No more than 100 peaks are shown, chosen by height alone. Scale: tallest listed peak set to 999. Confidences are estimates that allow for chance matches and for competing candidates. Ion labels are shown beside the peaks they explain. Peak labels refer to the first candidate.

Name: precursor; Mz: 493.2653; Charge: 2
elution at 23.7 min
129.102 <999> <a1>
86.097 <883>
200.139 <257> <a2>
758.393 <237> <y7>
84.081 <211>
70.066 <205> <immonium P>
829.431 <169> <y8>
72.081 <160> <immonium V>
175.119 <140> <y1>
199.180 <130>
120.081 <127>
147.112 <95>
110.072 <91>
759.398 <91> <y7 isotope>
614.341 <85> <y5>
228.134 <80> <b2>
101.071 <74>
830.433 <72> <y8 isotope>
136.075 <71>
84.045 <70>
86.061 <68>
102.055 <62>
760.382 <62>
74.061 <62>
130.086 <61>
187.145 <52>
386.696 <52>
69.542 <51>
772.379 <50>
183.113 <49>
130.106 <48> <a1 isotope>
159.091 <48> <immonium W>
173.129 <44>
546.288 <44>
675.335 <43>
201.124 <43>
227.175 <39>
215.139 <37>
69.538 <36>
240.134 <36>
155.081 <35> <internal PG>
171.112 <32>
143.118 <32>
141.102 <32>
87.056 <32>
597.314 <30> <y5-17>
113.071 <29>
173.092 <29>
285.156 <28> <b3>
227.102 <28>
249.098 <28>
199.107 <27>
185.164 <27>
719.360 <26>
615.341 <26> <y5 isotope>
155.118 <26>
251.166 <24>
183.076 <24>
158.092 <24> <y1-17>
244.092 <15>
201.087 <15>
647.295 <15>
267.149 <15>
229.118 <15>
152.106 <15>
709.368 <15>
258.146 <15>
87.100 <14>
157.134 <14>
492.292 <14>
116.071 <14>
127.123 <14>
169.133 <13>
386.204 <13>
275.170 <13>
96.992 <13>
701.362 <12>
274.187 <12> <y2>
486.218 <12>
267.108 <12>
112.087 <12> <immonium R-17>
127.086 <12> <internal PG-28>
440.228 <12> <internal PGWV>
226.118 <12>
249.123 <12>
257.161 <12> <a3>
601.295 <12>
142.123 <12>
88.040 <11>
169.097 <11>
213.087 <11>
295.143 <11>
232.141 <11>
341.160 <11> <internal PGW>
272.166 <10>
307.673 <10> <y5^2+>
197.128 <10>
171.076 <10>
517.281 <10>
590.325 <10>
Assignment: (cam)-VAGSPGWVR
Match probability: 85%
Other contenders: anything else, 15%
PTMs: carbamidomethylation on the N-terminus | Molecular formula: C44H68N14O12 | Error: +2.0 ppm | Explained intensity: 45% | Bonds covered: 6 of 8 | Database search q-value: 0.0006 | From protein: Amino acid transporter heavy chain SLC3A2 (SLC3A2, P08195) | Precursor neutral mass: 984.516 Da

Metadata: The biological source of the sample is Homo sapiens. The sample: strain: HBLAK; material: cultured cells; genotype: empty vector control; health: benign urothelial; medium: CnT-Prime epithelial culture medium. Proteins were proteolysed with trypsin. Peptides were fragmented with HCD and the spectra were recorded on Q Exactive.